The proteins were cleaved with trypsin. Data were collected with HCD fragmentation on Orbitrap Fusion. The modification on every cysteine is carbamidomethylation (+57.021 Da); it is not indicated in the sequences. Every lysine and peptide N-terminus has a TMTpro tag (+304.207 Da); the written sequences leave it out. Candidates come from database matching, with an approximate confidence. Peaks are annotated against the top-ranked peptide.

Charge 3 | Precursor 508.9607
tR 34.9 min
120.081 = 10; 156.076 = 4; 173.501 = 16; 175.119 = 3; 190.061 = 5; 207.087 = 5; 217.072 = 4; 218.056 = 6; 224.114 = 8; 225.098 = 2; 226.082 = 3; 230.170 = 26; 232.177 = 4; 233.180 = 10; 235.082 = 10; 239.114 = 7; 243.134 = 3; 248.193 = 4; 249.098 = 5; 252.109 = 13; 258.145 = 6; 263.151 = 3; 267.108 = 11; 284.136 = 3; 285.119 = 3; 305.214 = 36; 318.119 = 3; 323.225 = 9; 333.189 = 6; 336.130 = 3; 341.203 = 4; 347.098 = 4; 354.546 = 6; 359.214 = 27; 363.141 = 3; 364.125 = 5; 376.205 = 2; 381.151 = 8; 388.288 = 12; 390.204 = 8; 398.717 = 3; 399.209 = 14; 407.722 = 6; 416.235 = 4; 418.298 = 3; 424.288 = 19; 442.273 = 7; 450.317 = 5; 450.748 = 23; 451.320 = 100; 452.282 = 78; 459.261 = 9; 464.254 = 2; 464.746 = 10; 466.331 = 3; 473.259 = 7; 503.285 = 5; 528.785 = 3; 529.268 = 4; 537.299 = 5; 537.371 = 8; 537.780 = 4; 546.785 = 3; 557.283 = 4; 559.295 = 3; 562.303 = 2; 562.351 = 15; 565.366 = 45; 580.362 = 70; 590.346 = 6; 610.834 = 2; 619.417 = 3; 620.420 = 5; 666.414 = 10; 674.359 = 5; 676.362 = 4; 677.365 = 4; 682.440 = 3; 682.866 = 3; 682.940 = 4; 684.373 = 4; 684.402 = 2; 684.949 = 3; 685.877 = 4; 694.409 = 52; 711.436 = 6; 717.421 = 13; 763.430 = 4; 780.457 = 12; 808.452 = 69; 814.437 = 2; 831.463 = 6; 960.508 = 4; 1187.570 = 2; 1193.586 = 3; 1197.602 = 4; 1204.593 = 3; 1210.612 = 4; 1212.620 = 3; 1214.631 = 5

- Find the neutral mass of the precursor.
  By the relation M = (m/z − 1.00728) × 3, M is 1523.860 Da.

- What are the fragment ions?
  immonium F 120.081
internal NH-CO 224.114
internal HE-CO 239.114
internal LE 243.134
internal HE-H2O 249.098
internal NH 252.109
internal HE 267.108
cleaved tag 305.214
y3^2 359.214
internal ENH-H2O 363.141
internal ENH 381.151
y4-NH3^2 407.722
y4^2 416.235
a1 424.288
y1 451.320
b1 452.282
b5-H2O^2 464.254
b5-NH3^2 464.746
b5^2 473.259
precursor-NH3^3 503.285
b6-NH3^2 529.268
y6^2 537.299
a2 537.371
b6^2 537.780
y2-H2O 562.351
b2 565.366
y2 580.362
a3 666.414
b3 694.409
y3 717.421
a4 780.457
b4 808.452
y4-NH3 814.437
y4 831.463
y5 960.508

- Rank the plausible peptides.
  FLENHEK 0.99

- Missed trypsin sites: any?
  None present.

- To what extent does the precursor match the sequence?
  The deviation from the calculated m/z of 508.9604 is +0.6 ppm.